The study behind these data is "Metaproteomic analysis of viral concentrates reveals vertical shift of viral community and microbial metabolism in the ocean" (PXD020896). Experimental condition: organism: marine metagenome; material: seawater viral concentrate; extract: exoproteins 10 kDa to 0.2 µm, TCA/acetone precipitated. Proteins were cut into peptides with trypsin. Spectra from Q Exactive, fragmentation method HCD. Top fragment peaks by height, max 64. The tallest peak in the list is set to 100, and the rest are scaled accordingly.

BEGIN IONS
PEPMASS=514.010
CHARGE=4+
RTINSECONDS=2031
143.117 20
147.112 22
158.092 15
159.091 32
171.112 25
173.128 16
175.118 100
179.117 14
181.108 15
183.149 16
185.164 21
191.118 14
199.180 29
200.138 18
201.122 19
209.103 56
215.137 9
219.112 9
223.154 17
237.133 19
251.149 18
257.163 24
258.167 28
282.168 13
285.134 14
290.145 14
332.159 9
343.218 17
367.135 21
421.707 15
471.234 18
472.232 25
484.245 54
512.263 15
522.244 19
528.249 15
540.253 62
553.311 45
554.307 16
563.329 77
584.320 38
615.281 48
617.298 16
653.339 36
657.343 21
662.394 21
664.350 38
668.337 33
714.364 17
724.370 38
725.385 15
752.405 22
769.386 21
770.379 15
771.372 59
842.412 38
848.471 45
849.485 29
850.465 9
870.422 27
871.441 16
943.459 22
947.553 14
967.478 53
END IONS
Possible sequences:
1) HAPSFLAFTNPTTN(deam)SYKR, 99%
PTMs: deamidation on N14
Formula: C93H137N25O28
Calculated mass: 2052.0065 Da
Share of listed intensity explained: 36%
Bond coverage: 11 of 17
Interpreted peaks:
| m/z | ion |
|---|---|
| 175.118 | y1 |
| 540.253 | b5 |
| 209.103 | b2 |
| 484.245 | y8²⁺ |
| 967.478 | y8 |
| 553.311 | y4 |
| 724.370 | b7 |
| 653.339 | b6 |
| 668.337 | y5 |
| 870.422 | y7 |
| 769.386 | y6 |
| 522.244 | b5-H2O |
| 871.441 | b8 |
| 181.108 | a2 |
| 158.092 | y1-NH3 |
| 512.263 | a5 |
| 332.159 | int(PSF) |